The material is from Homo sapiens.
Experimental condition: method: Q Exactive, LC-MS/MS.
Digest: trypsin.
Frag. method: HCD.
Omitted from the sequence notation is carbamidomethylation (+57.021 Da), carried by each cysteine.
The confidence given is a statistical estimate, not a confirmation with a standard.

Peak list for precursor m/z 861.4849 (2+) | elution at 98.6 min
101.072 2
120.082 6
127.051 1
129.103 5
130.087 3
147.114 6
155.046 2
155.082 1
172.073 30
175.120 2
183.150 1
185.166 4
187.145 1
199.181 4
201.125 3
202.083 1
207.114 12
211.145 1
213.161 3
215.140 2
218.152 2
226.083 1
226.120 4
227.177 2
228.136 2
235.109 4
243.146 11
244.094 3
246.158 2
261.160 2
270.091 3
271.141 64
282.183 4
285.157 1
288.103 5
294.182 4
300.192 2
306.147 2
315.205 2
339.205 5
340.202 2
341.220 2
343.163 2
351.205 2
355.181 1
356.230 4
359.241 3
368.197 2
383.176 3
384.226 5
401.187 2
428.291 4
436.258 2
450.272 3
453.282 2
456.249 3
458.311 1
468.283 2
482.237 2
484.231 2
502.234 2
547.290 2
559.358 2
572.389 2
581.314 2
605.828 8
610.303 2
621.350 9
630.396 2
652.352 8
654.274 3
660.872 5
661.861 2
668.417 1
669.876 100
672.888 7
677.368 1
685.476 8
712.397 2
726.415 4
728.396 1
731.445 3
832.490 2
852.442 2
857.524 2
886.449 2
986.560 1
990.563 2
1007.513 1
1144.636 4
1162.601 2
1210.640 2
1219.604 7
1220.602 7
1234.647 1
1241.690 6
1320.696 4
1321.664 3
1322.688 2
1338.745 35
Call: GNVLPPGTEGDIGIRVK (firm)
PTMs: none
Chemical formula: C75H128N22O24
Share of listed intensity explained: 61%
Neutral mass: 1720.955 Da
Residues whose order the peaks leave open: G1-N2, G7-T8, G10-D11, G13-I14, R15-V16
What each peak is:
mz,ion
129.103,y1-H2O
130.087,y1-NH3
147.114,y1
155.046,b2-NH3
155.082,internal PG
172.073,b2
183.150,internal LP-CO
185.166,internal VL-CO
211.145,internal LP
213.161,internal VL
243.146,a3
271.141,b3
343.163,internal GDIG
356.230,a4
384.226,b4
572.389,y5
621.350,y12++
660.872,y13-H2O++
669.876,y13++
685.476,y6
726.415,y14++
857.524,y8
986.560,y9
1144.636,y11
1241.690,y12
1320.696,b14
1338.745,y13